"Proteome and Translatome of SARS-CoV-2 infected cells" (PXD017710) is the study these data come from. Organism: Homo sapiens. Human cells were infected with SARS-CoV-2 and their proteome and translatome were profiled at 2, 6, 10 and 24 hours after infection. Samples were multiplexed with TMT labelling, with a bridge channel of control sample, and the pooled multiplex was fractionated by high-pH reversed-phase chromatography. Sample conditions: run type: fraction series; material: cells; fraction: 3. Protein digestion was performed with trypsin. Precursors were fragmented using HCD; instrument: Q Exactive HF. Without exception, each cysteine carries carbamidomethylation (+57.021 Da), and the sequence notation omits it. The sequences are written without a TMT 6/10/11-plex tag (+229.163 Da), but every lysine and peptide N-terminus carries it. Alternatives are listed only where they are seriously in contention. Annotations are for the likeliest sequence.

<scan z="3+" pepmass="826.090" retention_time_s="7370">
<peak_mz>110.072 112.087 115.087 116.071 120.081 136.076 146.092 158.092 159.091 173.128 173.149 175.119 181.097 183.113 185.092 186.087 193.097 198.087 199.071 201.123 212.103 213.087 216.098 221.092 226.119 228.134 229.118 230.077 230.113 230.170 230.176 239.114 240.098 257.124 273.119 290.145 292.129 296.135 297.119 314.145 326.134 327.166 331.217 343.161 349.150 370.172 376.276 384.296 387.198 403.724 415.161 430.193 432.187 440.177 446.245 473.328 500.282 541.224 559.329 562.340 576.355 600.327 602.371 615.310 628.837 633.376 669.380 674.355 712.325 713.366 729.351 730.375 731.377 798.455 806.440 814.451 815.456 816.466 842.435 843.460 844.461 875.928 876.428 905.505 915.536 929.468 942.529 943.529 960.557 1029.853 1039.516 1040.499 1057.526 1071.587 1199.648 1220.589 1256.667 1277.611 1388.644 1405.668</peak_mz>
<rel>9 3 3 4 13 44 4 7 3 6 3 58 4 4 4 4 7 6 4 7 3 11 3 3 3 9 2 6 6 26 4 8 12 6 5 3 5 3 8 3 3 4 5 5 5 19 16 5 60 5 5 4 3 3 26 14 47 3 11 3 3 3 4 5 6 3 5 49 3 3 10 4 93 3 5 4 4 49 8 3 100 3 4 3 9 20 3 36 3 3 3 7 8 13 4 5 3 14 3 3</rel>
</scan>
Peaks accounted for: 112.087: immonium R-NH3, 136.076: immonium Y, 158.092: y1-NH3, 173.128: int(SL-CO), 175.119: y1, 183.113: int(SL-H2O), 185.092: int(PD-CO), 186.087: int(QG), 193.097: int(GY-CO), 198.087: int(QS-H2O), 201.123: int(SL), 213.087: int(PD), 216.098: int(QS), 221.092: int(GY), 228.134: int(VQ), 229.118: int(DL), 230.077: int(ND), 230.170: cleaved tag, 257.124: int(QQ), 273.119: y2-NH3, 290.145: y2, 292.129: int(YQ), 314.145: int(QQG), 331.217: b1, 343.161: int(LND), 349.150: int(QGY), 370.172: y3-NH3, 387.198: y3, 430.193: int(SLND), 446.245: b2, 500.282: y4, 559.329: b3, 615.310: y5, 674.355: b4, 712.325: y6-NH3, 713.366: b5-H2O, 729.351: y6, 731.377: b5, 816.466: a6, 842.435: y7, 844.461: b6, 915.536: a7, 929.468: y8, 943.529: b7, 1039.516: y9-H2O, 1040.499: y9-NH3, 1057.526: y9, 1071.587: b8, 1199.648: b9, 1220.589: y10, 1256.667: b10, 1277.611: y11, 1388.644: y12-NH3, 1405.668: y12
Top candidate: TDLDGLVQQGYQSLNDIPDR [0.99]
Bond coverage: 19 of 19; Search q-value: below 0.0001; From protein: Prominin-1 (PROM1, O43490); Residues: 351-370; Protein's organism: Homo sapiens; Observed mass: 2475.248 Da